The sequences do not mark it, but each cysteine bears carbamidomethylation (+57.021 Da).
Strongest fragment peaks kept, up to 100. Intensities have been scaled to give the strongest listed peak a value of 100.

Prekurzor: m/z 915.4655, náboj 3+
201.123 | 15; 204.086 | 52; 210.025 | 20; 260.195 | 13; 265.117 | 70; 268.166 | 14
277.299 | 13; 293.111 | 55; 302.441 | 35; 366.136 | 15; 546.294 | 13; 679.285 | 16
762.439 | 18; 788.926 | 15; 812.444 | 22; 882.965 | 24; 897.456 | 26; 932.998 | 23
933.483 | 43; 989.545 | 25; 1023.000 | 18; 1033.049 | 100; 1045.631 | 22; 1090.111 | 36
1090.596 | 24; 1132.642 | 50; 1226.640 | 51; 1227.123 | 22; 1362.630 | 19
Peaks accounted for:
- 201.123: y4-NH3++
- 260.195: y2
- 265.117: a2
- 293.111: b2
- 679.285: b6
- 762.439: y7
- 932.998: y18++
- 989.545: y19++
- 1033.049: y20++
- 1045.631: y10
- 1132.642: y11
Plausible peptides: {"YEDGTLSLTSTSDLQSGIIKN[Deamidated]TASLK via the M+1 peak": 0.55, "YEDGTLSLTSTSDLQ[Deamidated]SGIIKN[Deamidated]TASLK": 0.30, "none of these": 0.15}
Deamidation and a 13C precursor both add about 1 Da.
Source protein: Apolipoprotein B-100 (APOB, P04114)
Residues: 1537-1562

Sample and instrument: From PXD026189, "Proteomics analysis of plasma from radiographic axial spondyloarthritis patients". The material is from Homo sapiens. Conditions of this sample: material: depleted plasma; treatment: adalimumab; clinical group: axial spondyloarthritis, non-responder. Enzyme: trypsin. Acquired on Q Exactive HF.